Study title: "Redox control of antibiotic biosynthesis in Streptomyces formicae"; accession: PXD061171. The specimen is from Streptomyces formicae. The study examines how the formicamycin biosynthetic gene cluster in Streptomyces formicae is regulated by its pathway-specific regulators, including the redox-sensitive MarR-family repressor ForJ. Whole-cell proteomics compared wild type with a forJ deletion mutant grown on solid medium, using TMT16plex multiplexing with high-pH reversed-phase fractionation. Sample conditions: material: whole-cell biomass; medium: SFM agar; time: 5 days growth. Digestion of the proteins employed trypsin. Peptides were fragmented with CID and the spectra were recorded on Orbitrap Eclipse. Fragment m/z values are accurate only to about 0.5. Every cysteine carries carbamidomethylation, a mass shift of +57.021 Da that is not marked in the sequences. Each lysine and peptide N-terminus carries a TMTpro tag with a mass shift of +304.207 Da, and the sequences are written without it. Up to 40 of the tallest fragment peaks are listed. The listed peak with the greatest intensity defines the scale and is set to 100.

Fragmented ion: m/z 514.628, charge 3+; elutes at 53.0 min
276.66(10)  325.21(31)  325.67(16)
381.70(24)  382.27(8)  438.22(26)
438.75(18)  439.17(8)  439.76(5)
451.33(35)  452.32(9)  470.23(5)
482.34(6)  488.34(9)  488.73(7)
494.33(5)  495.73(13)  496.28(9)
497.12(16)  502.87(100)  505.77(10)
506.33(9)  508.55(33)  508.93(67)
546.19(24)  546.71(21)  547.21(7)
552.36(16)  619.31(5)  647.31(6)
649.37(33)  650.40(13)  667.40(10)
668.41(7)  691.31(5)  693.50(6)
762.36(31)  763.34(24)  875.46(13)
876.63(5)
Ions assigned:
451.33 y(1)
552.36 y(2)
276.66 y(2)(2+)
667.40 y(3)
505.77 y(6)(2+)
647.31 b(3)
762.36 b(4)
875.46 b(5)
438.22 b(5)(2+)
495.73 b(6)(2+)
649.37 y(3)-H2O
619.31 a(3)
381.70 b(4)(2+) or y(4)-H2O(2+)
546.19 b(7)(2+) or y(7)-H2O(2+)
508.93 parent-H2O(3+)
452.32 y(1) isotope
876.63 b(5) isotope
First choice: QVDDLDTK, 99%
Elemental formula: C54[13C]14H114N12[15N]4O23; Monoisotopic mass: 1540.8594 Da; Protein's organism: Streptomyces formicae; Order not shown by the fragments: Q1-V2